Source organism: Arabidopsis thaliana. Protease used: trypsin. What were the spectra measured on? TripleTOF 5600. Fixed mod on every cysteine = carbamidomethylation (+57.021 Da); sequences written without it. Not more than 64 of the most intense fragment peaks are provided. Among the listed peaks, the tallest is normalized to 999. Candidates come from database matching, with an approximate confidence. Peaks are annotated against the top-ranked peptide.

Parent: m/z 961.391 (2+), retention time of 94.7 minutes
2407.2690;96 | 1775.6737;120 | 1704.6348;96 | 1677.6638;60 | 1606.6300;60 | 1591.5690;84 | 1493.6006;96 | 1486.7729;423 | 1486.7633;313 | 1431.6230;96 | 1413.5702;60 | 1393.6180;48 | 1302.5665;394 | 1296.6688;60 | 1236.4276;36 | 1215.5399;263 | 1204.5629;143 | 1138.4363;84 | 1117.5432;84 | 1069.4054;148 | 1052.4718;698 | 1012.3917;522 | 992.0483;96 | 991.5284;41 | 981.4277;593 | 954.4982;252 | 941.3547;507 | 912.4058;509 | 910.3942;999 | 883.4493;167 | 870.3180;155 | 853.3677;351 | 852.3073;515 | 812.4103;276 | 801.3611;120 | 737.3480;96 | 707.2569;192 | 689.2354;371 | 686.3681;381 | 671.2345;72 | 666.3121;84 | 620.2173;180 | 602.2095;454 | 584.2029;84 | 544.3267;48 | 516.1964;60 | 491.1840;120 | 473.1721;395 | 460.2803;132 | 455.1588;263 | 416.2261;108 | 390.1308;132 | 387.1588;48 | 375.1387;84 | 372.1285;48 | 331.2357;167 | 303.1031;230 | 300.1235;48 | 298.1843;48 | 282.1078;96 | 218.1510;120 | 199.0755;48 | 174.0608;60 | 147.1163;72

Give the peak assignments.
  910.3942 y8
  1052.4718 y10
  981.4277 y9
  1012.3917 b9
  852.3073 b7-18
  912.4058 precursor-98^2
  941.3547 b8
  602.2095 b5-18
  473.1721 b4-18
  1302.5665 y12
  686.3681 y6
  689.2354 b6-18
  853.3677 y7
  812.4103 y8-98
  1215.5399 y11
  954.4982 y10-98
  303.1031 b2
  707.2569 b6
  620.2173 b5
  331.2357 y3
  883.4493 y9-98
  870.3180 b7
  1069.4054 b10
  1204.5629 y12-98
  460.2803 y4
  390.1308 b3
  218.1510 y2
  491.1840 b4
  1775.6737 b16
  1431.6230 y13
  1493.6006 b14-98
  1704.6348 b15
  1138.4363 b11-98
  1117.5432 y11-98
  1591.5690 b14
  174.0608 b1
  1413.5702 y13-18
  1606.6300 b15-98
  1677.6638 b16-98
  372.1285 b3-18
  1236.4276 b11

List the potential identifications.
(+42.01)-MESTESYAAGS(+79.97)PEELAK
Estimated confidence: very high

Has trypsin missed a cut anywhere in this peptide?
It has none.